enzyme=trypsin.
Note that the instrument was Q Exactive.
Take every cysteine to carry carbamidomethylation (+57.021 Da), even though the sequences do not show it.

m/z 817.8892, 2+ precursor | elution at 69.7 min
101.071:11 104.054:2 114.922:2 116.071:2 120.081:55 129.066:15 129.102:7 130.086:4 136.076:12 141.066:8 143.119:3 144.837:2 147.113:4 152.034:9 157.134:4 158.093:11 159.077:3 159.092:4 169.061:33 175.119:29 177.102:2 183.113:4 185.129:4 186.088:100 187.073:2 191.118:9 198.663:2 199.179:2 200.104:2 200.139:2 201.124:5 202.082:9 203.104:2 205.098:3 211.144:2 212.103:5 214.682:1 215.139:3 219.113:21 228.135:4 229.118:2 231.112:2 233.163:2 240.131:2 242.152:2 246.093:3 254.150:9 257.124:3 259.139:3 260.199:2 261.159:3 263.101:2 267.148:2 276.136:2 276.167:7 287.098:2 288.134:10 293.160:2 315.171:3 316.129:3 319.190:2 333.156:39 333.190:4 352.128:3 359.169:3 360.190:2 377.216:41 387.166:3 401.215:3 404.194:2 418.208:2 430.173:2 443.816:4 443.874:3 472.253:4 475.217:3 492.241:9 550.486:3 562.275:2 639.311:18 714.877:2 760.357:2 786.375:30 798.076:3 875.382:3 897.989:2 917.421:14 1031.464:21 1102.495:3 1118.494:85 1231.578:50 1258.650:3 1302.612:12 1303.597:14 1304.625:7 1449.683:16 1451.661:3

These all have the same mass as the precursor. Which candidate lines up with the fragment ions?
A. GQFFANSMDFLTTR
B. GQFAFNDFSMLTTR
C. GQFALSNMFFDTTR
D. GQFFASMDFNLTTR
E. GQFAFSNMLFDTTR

(C)
Matched b and y ions stand at 7 for A, 9 for B, 15 for C, 7 for D and 11 for E.

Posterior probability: 99%
Ion assignments: immonium Q (101.071), immonium M (104.054), immonium F (120.081), internal AL-CO (157.134), a2+ (158.093), b2-NH3+ (169.061), y1+ (175.119), internal LS-H2O (183.113), internal AL (185.129), b2+ (186.088), internal FA-CO (191.118), internal LS (201.124), internal SN (202.082), internal TT (203.104), internal FA (219.113), internal NM (246.093), y2-NH3+ (259.139), internal FD (263.101), internal QF (276.136), y2+ (276.167), b3-NH3+ (316.129), b3+ (333.156), y3-NH3+ (360.190), y3+ (377.216), b4-NH3+ (387.166), b4+ (404.194), y4-NH3+ (475.217), y4+ (492.241), y5+ (639.311), y6+ (786.375), y7+ (917.421), y8+ (1031.464), y9+ (1118.494), y10+ (1231.578), y11+ (1302.612), y12+ (1449.683)